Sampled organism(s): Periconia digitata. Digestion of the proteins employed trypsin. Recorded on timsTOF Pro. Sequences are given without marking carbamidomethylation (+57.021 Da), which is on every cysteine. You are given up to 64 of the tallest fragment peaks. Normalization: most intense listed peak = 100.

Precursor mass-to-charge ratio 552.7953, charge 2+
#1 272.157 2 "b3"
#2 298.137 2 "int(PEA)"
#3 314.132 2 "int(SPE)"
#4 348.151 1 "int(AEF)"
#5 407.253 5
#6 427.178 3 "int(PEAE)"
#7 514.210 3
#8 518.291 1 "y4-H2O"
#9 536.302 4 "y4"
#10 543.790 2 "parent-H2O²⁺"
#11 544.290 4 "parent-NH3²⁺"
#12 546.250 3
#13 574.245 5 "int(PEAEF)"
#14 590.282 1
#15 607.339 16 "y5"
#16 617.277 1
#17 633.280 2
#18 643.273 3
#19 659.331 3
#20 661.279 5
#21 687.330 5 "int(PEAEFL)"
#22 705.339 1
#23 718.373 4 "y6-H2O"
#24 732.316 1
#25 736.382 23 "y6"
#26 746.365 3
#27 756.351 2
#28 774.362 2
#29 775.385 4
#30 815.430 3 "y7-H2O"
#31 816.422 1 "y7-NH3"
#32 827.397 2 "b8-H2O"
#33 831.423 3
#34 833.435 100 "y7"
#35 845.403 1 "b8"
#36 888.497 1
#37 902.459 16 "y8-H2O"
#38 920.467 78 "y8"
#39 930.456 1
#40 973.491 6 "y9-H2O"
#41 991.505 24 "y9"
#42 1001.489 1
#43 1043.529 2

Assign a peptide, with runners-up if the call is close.
LASPEAEFLK
ID confidence: 99%

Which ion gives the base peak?
m/z 833.435 is y7: the last 7 residues (PEAEFLK), charge 1+.